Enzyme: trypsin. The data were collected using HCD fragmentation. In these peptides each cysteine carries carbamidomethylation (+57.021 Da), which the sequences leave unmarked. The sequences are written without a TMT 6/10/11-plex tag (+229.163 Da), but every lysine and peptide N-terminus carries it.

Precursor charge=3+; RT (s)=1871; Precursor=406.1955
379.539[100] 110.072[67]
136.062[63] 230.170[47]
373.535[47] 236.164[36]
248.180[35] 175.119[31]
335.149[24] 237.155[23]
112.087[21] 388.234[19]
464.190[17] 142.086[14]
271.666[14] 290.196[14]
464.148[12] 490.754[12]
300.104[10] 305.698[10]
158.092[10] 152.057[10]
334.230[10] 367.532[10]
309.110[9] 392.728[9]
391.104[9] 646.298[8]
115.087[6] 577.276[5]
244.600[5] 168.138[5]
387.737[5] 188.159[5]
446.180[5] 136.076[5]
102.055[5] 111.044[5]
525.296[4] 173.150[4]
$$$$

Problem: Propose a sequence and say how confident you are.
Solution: SRS(ph)LECR (0.95)

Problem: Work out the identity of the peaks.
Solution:
  175.12 y1
  335.15 y2
  464.19 y3
  577.28 y4
  237.16 b2++
  158.09 y1-NH3
  446.18 y3-H2O
  646.30 y5-H3PO4
  271.67 b3-H3PO4++
  392.73 b5-H3PO4++
  373.54 prec-H3PO4+++
  102.06 immonium E
  112.09 immonium R-NH3
  230.17 cleaved tag

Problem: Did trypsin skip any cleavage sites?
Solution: Cleavage did not occur after R2; the total is 1.

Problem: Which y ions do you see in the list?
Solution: y1, y2, y3 and y4.